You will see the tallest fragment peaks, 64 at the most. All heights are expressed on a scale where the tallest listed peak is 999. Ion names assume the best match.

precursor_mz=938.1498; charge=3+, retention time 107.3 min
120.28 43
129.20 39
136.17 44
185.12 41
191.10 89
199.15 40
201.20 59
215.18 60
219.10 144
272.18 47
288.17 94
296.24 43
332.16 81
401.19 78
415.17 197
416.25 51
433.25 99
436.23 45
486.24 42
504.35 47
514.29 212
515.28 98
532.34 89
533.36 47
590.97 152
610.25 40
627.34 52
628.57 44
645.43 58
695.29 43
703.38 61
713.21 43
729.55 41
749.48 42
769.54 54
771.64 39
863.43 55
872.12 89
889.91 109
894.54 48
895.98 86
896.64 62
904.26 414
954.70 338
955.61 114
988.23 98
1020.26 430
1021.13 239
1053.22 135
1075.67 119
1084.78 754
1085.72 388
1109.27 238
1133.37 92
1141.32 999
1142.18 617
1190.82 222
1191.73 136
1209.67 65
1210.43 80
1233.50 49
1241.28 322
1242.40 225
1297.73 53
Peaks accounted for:
1141.32 y20++
1084.78 y19++
1020.26 y18++
904.26 y16++
954.70 y17++
1241.28 y22++
1190.82 y21++
514.29 b5-H2O
415.17 b4-H2O
219.10 b2
1075.67 y19-H2O++ or a10
433.25 b4
515.28 b5-H2O isotope
191.10 a2
532.34 b5
332.16 b3
1210.43 y10
215.18 y2-NH3
201.20 b2-H2O
645.43 b6
627.34 b6-H2O
416.25 b4-H2O isotope
436.23 y4
136.17 imm(Y)
120.28 imm(F)
749.48 y13++
Peptide call: AFITVLEMTPVLGTEIINYRDGM(+15.99)GR
Reliability: fairly high, 90%
Modifications: oxidation on M23
Chemical formula: C124H202N32O38S2
Calculated monoisotopic mass: 2811.4299 Da
Intensity explained: 57%
Backbone bonds with an ion: 11 of 24
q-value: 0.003
Protein: Gephyrin (Gphn, Q8BUV3)
Location: 362-386
Observed mass: 2811.428 Da
Residues whose order the peaks leave open: A1-F2, P10-L12, G13-E15, I16-D21, G22-R25

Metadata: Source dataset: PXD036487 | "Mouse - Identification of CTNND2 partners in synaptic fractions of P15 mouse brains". This sample is of Mus musculus origin. Proteins were proteolysed with trypsin. The measurements used Orbitrap Fusion as the mass spectrometer and HCD for fragmentation. The fragment scans are low resolution (about ±0.5 m/z).